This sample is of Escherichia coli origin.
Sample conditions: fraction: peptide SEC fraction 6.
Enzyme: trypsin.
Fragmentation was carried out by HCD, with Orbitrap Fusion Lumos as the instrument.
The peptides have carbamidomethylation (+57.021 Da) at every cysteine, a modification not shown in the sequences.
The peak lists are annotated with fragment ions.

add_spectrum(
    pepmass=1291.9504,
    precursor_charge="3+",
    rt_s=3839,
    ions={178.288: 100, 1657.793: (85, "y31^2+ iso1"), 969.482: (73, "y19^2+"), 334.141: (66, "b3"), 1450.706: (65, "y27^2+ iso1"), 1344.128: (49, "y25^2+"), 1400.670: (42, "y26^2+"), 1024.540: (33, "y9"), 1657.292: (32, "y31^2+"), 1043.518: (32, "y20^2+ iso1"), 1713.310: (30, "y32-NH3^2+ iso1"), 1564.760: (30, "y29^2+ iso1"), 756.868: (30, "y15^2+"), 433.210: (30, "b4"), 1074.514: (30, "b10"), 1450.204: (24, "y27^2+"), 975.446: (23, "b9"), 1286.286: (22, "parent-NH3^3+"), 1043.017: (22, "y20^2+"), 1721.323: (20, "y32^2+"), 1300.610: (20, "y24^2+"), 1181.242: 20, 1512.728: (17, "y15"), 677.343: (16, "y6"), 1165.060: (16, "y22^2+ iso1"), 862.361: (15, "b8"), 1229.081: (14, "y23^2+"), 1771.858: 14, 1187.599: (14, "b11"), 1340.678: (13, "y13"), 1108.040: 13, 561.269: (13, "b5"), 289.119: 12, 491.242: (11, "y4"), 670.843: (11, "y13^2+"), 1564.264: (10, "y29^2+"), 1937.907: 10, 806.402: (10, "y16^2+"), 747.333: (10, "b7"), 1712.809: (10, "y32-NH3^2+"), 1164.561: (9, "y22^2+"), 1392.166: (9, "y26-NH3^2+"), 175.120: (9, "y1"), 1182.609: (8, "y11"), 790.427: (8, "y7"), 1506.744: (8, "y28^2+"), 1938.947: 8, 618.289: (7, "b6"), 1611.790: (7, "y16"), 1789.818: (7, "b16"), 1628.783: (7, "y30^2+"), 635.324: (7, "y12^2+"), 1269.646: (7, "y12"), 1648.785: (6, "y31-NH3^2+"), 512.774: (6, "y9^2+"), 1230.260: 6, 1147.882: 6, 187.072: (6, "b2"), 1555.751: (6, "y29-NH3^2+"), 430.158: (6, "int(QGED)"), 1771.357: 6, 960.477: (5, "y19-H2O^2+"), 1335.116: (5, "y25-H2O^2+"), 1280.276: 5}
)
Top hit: DAFVQGEDIVLSE[Methyl]ENEFPTQVGDASGTPHLSVGCVR
Assignment confidence: likely
Not ruled out: DAFVQGEDIVLSEE[Methyl]NEFPTQVGDASGTPHLSVGCVR (long shot)
The peaks do not settle the modification site.
Protein: USG-1 protein (usg, P08390); Species: Escherichia coli